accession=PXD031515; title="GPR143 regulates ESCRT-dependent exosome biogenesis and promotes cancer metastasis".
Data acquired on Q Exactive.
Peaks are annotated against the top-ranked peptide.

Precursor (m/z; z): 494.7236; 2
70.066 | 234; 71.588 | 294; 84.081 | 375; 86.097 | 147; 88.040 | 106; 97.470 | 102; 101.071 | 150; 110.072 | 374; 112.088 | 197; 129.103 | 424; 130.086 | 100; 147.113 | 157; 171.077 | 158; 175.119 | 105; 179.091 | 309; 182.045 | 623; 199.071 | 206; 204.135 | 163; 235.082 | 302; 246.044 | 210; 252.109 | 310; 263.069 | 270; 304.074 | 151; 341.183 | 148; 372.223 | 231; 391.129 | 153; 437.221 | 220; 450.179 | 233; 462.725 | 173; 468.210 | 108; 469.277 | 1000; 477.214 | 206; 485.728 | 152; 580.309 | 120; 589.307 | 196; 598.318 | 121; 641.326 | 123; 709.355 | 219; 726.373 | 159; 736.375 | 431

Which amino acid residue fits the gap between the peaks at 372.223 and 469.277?
A difference of 97.054 is observed; it matches proline (P), residue mass 97.053.

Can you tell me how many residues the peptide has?
Peptide length = 9 residues.

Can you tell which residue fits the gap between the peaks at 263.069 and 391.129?
The separation is 128.060, consistent with glutamine (Q) at residue mass 128.059.

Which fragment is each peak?
  70.066 immonium P
  84.081 immonium K-17
  88.040 a1
  101.071 immonium Q
  129.103 y1-18
  130.086 y1-17
  147.113 y1
  199.071 b2-64
  204.135 y2
  263.069 b2
  372.223 y4
  391.129 b3
  462.725 p-64(2+)
  469.277 y5
  580.309 y6-18
  598.318 y6
  709.355 y7-17
  726.373 y7

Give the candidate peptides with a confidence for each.
- DM[+15.9949]QEPPAGK 0.99

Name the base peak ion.
The peak at m/z 469.277 comes from y5, that is, the last 5 residues (PPAGK), charge 1+.

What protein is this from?
Very long chain fatty acid elongase 2 (ELOVL2, Q9NXB9), residues 265 to 273.

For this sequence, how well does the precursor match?
From the calculated m/z, 494.7238, an error of -0.5 ppm follows.